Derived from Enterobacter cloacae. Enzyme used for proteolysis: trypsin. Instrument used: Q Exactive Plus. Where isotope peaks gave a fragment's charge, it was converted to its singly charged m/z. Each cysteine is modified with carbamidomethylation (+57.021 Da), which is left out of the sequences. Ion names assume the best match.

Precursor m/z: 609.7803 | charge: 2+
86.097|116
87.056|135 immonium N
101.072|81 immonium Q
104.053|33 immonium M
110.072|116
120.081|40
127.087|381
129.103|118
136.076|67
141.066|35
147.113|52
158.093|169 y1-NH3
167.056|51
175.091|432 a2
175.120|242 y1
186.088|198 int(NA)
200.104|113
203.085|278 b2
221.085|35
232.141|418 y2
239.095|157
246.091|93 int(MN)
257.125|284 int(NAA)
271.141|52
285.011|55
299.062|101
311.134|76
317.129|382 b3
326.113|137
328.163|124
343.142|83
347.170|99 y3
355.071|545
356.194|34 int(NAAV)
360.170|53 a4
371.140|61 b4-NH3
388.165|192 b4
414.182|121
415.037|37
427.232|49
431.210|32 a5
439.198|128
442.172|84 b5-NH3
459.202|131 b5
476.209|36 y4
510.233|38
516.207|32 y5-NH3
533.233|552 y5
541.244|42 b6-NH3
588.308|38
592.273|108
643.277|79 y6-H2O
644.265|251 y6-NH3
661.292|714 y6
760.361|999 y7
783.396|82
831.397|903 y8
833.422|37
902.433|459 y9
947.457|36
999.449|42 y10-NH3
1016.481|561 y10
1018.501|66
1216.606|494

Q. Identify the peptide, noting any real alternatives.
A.
  AMNAAVQGEDGR (secure)

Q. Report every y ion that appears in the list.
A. y1, y2, y3, y4, y5, y6, y7, y8, y9 and y10.